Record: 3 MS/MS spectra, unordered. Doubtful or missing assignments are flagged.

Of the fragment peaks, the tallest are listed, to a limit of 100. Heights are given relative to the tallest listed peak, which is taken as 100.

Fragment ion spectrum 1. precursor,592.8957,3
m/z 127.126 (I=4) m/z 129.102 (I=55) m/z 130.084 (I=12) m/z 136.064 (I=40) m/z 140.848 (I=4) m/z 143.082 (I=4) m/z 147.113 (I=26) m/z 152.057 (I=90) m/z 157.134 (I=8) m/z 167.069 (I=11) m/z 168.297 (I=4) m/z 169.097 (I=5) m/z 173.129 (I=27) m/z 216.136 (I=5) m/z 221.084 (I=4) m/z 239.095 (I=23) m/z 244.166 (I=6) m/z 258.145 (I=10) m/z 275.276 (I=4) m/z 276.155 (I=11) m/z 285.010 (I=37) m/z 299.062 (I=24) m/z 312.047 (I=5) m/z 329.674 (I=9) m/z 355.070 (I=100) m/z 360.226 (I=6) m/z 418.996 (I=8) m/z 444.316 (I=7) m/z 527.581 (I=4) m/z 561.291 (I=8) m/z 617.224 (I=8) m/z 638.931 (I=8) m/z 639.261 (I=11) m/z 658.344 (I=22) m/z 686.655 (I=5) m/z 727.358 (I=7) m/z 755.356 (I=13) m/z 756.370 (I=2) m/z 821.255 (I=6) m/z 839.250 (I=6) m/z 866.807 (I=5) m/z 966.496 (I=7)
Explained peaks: 129.102 [y1-H2O]; 130.084 [y1-NH3]; 147.113 [y1]; 258.145 [y2-H2O]; 276.155 [y2]; 329.674 [y6²⁺]; 561.291 [y5]; 617.224 [b12-H3PO4²⁺]; 658.344 [y6]; 727.358 [y7-H3PO4]; 821.255 [b8-H2O]; 839.250 [b8]
Assignment: SSGHS[+79.9663]SSELS[+79.9663]PDAVEK (20%); else SS[+79.9663]GHSSSELS[+79.9663]PDAVEK (20%); else SSGHSS[+79.9663]SELS[+79.9663]PDAVEK (20%); else S[+79.9663]SGHSSSELS[+79.9663]PDAVEK (15%)
The site of the modification is ambiguous.
Measured neutral mass: 1775.665 Da

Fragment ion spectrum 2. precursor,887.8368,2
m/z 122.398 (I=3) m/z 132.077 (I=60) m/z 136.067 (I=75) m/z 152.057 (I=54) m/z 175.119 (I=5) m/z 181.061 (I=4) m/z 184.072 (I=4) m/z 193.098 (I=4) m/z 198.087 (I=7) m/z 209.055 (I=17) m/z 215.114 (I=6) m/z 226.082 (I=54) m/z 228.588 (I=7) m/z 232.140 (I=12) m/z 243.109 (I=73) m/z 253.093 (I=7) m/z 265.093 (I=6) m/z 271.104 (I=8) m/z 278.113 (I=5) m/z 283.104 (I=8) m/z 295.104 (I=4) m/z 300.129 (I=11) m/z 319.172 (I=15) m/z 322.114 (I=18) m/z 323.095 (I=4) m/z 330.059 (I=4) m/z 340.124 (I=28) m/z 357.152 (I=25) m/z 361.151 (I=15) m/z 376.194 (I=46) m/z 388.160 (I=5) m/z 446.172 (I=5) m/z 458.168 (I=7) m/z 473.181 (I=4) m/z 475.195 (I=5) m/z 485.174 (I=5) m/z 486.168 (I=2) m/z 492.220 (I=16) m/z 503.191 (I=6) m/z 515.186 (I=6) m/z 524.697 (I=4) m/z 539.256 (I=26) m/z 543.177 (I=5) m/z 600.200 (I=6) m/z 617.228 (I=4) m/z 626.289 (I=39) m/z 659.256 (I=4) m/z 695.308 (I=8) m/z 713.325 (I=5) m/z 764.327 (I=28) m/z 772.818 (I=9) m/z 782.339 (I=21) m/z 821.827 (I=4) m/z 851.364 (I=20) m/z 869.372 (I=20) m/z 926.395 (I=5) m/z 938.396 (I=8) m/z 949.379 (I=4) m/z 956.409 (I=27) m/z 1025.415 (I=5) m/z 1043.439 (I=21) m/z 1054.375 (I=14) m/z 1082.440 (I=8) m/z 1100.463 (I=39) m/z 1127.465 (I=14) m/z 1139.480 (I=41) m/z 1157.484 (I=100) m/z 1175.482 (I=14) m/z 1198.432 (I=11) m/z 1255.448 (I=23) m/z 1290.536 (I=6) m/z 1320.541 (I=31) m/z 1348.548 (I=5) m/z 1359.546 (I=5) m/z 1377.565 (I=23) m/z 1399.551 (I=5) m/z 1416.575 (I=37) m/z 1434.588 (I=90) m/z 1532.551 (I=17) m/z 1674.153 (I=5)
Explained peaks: 175.119 [y1]; 215.114 [a2]; 226.082 [b2-NH3]; 232.140 [y2]; 243.109 [b2]; 278.113 [int GGY]; 283.104 [b3-NH3]; 300.129 [b3]; 319.172 [y3]; 340.124 [b4-NH3]; 357.152 [b4]; 376.194 [y4]; 503.191 [b5-NH3]; 539.256 [y5]; 617.228 [b7-NH3]; 626.289 [y6]; 695.308 [y7-H2O]; 713.325 [y7]; 782.339 [y8-H3PO4]; 869.372 [y9-H3PO4]; 956.409 [y10-H3PO4]; 1043.439 [y11-H3PO4]; 1054.375 [y10]; 1100.463 [y12-H3PO4]; 1157.484 [y13-H3PO4]; 1198.432 [y12]; 1255.448 [y13]; 1320.541 [y14-H3PO4]; 1377.565 [y15-H3PO4]; 1434.588 [y16-H3PO4]; 1532.551 [y16]
Assignment: NQGGYGGSSSS[+79.9663]SSYGSGR (70%); else NQGGYGGSSSSS[+79.9663]SYGSGR (20%); else NQGGYGGSSS[+79.9663]SSSYGSGR (5%)
The site of the modification is ambiguous.
Measured neutral mass: 1773.659 Da

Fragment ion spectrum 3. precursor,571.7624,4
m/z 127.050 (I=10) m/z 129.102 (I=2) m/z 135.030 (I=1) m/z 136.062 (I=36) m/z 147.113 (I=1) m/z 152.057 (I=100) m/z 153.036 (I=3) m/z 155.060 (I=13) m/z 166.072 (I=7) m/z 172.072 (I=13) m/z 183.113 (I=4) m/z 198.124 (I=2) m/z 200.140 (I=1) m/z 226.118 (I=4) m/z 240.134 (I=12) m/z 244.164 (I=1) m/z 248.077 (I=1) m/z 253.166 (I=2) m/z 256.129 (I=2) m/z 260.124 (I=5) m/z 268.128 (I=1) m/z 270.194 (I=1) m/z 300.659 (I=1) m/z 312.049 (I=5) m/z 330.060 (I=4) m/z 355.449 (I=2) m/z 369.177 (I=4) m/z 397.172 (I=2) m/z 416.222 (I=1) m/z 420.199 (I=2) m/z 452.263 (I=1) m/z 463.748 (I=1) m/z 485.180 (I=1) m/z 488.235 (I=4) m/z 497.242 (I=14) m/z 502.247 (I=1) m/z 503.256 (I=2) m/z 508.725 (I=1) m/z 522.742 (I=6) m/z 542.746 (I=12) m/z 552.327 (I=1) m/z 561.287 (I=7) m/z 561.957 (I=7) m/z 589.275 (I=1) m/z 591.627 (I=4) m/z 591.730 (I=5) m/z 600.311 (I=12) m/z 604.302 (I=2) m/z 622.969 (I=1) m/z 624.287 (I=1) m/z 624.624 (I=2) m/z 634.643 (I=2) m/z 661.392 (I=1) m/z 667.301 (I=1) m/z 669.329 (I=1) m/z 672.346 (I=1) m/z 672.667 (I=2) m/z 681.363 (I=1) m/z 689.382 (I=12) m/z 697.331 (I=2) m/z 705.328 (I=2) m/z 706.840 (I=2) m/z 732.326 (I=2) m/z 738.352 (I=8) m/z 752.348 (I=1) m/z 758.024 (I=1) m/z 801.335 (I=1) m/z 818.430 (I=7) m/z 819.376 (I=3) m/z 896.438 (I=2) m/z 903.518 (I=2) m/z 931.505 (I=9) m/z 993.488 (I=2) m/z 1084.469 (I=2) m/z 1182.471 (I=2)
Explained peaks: 172.072 [b2]; 260.124 [y3]; 268.128 [b3-NH3]; 300.659 [y6²⁺]; 397.172 [b4-NH3]; 416.222 [y4]; 503.256 [y5]; 542.746 [y11-H3PO4²⁺]; 591.730 [y11²⁺]; 600.311 [y6]; 624.287 [y18³⁺]; 624.624 [y18³⁺ isotope]; 667.301 [y19³⁺]; 669.329 [y7-H3PO4]; 752.348 [y16-H3PO4²⁺]; 801.335 [y16²⁺]; 1084.469 [y11-H3PO4]; 1182.471 [y11]
Assignment: GNLELRPGGAHPGTC[+57.0215]S[+79.9663]PSRPGS (80%); else GNLELRPGGAHPGT[+79.9663]C[+57.0215]SPSRPGS (5%)
The site of the modification is ambiguous.
Measured neutral mass: 2283.020 Da

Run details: Source species: Homo sapiens. The sample: strain: Nalm-6; material: leukaemia cells isolated from co-culture; health: acute lymphoblastic leukaemia; medium: RPMI 1640 with 10% FBS; extract: phosphopeptides (TiO2 enrichment). Digestion was done with trypsin. Instrument = Q Exactive.